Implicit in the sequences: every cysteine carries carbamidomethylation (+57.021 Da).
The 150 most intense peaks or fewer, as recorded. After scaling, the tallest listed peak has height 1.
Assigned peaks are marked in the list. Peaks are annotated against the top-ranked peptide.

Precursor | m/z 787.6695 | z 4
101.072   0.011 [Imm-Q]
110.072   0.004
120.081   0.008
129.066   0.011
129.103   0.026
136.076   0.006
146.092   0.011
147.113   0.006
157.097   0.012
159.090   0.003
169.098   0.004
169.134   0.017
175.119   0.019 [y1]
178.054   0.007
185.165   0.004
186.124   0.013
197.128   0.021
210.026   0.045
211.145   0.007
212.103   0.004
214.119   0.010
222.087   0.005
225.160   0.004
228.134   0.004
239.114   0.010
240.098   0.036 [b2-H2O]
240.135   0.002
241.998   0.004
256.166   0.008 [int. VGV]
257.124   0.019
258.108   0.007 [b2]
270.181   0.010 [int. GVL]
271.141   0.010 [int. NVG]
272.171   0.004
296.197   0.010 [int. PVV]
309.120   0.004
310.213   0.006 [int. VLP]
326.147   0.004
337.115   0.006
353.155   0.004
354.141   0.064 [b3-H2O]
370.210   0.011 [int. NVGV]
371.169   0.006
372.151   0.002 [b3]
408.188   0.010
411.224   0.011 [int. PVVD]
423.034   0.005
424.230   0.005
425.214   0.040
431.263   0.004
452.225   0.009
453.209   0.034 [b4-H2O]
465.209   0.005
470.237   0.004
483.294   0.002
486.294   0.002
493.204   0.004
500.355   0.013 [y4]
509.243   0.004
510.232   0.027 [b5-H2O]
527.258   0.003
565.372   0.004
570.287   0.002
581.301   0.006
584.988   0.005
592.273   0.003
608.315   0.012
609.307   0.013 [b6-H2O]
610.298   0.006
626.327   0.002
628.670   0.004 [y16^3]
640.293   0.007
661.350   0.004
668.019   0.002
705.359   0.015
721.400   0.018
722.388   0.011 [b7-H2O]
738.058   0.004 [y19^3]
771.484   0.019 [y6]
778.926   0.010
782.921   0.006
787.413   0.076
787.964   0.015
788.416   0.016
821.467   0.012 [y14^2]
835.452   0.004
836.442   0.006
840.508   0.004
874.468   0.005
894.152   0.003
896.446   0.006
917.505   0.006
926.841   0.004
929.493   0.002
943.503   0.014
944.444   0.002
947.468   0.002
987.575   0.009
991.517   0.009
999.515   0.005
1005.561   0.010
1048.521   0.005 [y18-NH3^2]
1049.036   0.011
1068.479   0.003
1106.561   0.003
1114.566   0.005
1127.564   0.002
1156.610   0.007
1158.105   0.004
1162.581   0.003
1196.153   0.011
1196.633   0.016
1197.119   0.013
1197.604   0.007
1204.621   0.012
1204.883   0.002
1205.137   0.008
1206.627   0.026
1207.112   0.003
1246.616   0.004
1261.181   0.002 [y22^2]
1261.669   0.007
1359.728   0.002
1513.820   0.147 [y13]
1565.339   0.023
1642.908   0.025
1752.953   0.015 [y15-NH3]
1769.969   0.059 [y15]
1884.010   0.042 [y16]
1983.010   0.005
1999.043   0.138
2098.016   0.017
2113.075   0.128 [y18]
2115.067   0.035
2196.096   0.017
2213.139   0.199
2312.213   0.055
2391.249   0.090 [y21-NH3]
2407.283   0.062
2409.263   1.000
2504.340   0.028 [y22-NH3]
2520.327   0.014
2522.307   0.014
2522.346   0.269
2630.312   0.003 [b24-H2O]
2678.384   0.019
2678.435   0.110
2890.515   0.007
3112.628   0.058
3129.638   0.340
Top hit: EQNVGVLPVVDNNQKPCGIVTDRDIVLR (probable, 90%)
Chemical formula: C134H227N41O44S; Theoretical neutral mass: 3146.6506 Da; Matched intensity: 21%; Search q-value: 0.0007; Protein's organism: Acanthamoeba castellanii; Measured neutral mass: 3146.649 Da

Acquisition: The biological material was derived from Acanthamoeba castellanii str. Neff. Cleaved with trypsin.